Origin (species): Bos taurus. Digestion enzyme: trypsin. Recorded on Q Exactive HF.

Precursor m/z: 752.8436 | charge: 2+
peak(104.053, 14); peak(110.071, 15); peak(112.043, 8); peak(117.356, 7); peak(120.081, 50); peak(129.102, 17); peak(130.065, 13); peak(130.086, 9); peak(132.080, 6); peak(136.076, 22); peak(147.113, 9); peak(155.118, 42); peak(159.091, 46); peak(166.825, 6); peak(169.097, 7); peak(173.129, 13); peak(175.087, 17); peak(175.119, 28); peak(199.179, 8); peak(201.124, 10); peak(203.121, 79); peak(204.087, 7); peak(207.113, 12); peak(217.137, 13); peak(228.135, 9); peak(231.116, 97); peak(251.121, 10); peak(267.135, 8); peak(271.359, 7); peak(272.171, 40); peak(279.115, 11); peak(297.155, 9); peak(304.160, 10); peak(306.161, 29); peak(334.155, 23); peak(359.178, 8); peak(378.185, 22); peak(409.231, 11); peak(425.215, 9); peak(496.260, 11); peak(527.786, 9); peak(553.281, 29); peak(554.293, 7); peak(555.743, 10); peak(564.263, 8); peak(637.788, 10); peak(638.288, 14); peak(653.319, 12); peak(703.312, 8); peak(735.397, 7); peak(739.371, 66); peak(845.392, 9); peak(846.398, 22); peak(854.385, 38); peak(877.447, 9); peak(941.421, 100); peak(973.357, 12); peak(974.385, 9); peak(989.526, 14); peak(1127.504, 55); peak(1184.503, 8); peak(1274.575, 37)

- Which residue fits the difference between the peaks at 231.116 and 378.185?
  Gap 147.069: phenylalanine (F), residue mass 147.068.

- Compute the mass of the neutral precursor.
  Take the m/z, subtract 1.00728, multiply what remains by 2, and you get 1503.673 Da.

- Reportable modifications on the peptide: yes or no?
  No reportable modification.

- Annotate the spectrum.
  y(1) +R: 175.119
y(2) +P: 272.171
y(3) +H: 409.231
y(4) +S: 496.260
y(5) +G: 553.281
y(6) +W: 739.371
y(7) +D: 854.385
y(8) +S: 941.421
y(9) +W: 1127.504
y(10) +F: 1274.575
y(10)++: 637.788
y(11)++ +M: 703.312
b(2) +VM: 231.116
b(3) +F: 378.185
b(4) +W: 564.263
y(9)-NH3++: 555.743
a(2): 203.121
int MF-CO: 251.121
int MF: 279.115
int FW-CO: 306.161
int FW: 334.155
imm(M): 104.053
imm(H): 110.071
imm(F): 120.081
imm(W): 159.091
y(10)++ 13C: 638.288

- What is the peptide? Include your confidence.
  VMFWSDWGSHPR
Estimated confidence: 0.99

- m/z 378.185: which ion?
  The ion at m/z 378.185 is b(3), corresponding to the first 3 residues (VMF), charge 1+.

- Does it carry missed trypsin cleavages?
  Zero missed sites.

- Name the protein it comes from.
  Low-density lipoprotein receptor-related protein 2 (LRP2, F1N6H1), residues 1567 to 1578.

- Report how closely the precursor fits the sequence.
  The calculated m/z is 752.8432, so the error is +0.6 ppm.